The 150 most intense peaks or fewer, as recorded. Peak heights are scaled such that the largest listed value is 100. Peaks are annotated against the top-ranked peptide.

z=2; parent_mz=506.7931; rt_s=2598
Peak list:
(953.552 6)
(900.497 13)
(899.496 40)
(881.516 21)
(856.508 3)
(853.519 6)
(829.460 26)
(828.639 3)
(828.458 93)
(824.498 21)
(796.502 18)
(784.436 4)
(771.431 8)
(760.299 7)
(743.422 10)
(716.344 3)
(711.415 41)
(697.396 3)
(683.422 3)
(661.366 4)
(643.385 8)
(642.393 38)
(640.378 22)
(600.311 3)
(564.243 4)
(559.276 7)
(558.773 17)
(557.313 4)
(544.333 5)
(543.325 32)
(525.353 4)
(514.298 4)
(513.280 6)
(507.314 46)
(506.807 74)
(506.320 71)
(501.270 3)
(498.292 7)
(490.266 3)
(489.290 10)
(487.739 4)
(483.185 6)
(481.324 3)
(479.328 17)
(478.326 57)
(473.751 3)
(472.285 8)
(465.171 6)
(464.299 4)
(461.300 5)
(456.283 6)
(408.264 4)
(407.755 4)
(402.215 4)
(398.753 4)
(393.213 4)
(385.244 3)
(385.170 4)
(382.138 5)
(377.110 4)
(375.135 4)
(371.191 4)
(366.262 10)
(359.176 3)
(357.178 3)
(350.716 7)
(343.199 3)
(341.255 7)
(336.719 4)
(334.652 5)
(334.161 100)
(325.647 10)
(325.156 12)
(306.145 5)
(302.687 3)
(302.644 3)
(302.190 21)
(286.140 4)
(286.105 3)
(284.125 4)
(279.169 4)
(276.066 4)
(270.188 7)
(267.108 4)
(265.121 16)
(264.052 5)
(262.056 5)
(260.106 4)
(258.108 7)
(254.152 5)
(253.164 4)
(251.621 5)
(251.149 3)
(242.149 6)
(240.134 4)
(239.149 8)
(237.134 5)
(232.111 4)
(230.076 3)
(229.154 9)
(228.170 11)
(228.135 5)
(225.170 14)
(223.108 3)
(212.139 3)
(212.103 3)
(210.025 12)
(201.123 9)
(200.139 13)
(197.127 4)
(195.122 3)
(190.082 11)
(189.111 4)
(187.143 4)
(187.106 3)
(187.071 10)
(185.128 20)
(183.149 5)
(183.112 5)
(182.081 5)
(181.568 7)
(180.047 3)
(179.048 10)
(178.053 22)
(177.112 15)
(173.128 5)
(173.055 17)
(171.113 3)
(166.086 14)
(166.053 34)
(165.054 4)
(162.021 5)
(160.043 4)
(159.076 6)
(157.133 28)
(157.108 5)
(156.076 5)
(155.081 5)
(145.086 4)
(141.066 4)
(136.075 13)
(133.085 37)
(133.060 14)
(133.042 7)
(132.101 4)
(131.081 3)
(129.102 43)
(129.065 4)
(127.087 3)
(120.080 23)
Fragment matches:
y1	132.101
y2	229.154
y4	472.285
y5	543.325
y6	642.393
y7	771.431
y8	828.458
y9	899.496
b2	185.128
b3	242.149
b4	371.191
b7	697.396
b8	784.436
a2	157.133
a4	343.199
internal AGE	258.108
internal GEV	286.140
internal AGEV	357.178
y5+i	544.333
y8+i	829.460
y9+i	900.497
Possible sequences:
- LAGEVARSPL | 0.99
Modified residues: none
Theoretical neutral mass: 1011.5713 Da
Intensity explained: 21%
Bonds covered: 9 of 9
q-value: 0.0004
Source protein: Membrane protein MLC1 (MLC1, Q15049)
Location: 350-359
Observed mass: 1011.572 Da

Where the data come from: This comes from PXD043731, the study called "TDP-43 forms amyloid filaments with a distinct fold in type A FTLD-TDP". The sample was prepared from Homo sapiens. Enzymatic digestion was performed using chymotrypsin. Instrument and fragmentation method: Orbitrap Eclipse, HCD.